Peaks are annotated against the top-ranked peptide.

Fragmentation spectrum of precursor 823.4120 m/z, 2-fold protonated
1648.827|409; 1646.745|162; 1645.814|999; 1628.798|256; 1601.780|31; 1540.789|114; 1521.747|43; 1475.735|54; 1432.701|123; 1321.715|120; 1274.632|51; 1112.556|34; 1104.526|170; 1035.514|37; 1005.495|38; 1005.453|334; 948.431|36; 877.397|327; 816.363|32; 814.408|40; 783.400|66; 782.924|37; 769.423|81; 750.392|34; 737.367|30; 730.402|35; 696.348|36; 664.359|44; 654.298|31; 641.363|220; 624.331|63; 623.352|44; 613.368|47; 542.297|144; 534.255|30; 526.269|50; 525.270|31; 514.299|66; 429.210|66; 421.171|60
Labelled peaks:
877.40	y8
948.43	y9 +A
1005.45	y10 +G
1104.53	y11 +V
1274.63	y13 +GL
1432.70	y15 +GT
429.21	b5
542.30	b6 +L
641.36	b7 +V
769.42	b9 +GA
525.27	b6-NH3
623.35	b7-H2O
624.33	b7-NH3
514.30	a6
613.37	a7
814.41	precursor-H2O²⁺
1645.81	precursor
Likeliest peptide: NVGTGLVGAPAC[+57.0215]GDVMK
Certainty: probable, 90%
Formula: C68H116N20O23S2
Calculated monoisotopic mass: 1644.7964 Da
Matched intensity: 61%
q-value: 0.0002
Order not shown by the fragments: N1-V2, G3-T4, P10-K17

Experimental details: The sample was digested using trypsin. Note that the instrument was timsTOF Pro.